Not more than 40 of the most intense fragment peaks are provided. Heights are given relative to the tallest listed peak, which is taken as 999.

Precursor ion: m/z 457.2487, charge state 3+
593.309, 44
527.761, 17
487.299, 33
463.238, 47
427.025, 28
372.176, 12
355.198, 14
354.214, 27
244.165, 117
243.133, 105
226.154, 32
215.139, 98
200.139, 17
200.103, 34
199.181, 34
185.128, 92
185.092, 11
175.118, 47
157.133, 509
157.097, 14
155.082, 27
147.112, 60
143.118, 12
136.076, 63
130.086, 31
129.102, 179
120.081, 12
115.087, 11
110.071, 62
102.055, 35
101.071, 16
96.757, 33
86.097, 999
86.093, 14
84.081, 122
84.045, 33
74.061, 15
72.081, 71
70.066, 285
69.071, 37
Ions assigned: 86.10 imm. L/I; 157.13 a2; 70.07 imm. P; 129.10 y1-H2O; 84.08 imm. K-NH3; 244.17 y2; 243.13 internal-IE; 215.14 internal-IE-CO; 185.13 b2; 147.11 y1; 463.24 y8-H2O²⁺; 593.31 y10²⁺; 102.06 imm. E; 84.05 imm. E-H2O; 226.15 y2-H2O; 130.09 y1-NH3; 354.21 y3-H2O; 200.14 internal-AK; 527.76 y9-H2O²⁺; 101.07 imm. Q; 74.06 y1²⁺; 355.20 y3-NH3; 372.18 internal-IEE
Possible identities:
#1 AIIEEAKQDQPK [90%]
Monoisotopic mass: 1368.7249 Da
Explained intensity: 84%
Bond coverage: 3 of 11
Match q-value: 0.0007
Protein: Pre-mRNA-splicing factor SYF1 (TRIADDRAFT_21689, B3RP50)
Protein positions: 756-767

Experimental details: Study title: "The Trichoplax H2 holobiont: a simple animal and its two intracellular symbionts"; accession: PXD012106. The specimen is from Trichoplax sp. H2. Conditions of this sample: material: whole animals. Proteins were proteolysed with trypsin. Spectra from Q Exactive, fragmentation method HCD.